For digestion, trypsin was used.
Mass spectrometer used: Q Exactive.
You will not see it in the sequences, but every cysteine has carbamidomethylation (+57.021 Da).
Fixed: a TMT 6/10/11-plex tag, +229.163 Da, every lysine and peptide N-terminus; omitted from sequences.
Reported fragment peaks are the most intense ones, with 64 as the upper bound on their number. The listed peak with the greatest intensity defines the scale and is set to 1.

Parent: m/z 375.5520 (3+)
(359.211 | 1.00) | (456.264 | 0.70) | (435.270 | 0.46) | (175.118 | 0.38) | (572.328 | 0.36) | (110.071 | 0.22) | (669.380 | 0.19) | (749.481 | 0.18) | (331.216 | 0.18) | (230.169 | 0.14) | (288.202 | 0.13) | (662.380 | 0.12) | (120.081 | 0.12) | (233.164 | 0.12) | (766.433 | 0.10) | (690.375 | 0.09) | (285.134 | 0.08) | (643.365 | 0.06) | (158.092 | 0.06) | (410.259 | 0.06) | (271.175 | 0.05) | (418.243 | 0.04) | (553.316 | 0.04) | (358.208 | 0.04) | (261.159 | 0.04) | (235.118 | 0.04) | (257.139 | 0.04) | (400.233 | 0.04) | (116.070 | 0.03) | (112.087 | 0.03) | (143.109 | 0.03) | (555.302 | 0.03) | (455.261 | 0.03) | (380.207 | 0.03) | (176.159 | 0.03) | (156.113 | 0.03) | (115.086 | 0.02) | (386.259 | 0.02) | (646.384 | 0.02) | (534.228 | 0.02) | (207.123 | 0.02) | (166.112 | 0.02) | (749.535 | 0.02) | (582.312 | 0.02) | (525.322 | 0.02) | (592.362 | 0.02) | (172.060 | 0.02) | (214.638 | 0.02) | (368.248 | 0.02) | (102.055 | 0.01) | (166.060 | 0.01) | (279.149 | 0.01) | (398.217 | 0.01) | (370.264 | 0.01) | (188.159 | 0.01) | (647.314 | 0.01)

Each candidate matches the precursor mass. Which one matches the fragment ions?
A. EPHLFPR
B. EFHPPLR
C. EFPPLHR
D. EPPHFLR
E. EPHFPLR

D, peptide EPPHFLR.

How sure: 99%
Assignments: y1 +R at 175.12 | y2 +L at 288.20 | y3 +F at 435.27 | y4 +H at 572.33 | y5 +P at 669.38 | y6 +P at 766.43 | b1 +E at 359.21 | b2 +P at 456.26 | b3 +P at 553.32 | b4 +H at 690.38 | y1-17 at 158.09 | y2-17 at 271.18 | y3-17 at 418.24 | y4-17 at 555.30 | a1 at 331.22 | a3 at 525.32 | a4 at 662.38 | internal PH-28 at 207.12 | internal FL-28 at 233.16 | internal PH at 235.12 | internal HF-28 at 257.14 | internal FL at 261.16 | internal HF at 285.13 | internal HFL at 398.22 | E immonium at 102.06 | H immonium at 110.07 | R-17 immonium at 112.09 | F immonium at 120.08 | intact tag at 230.17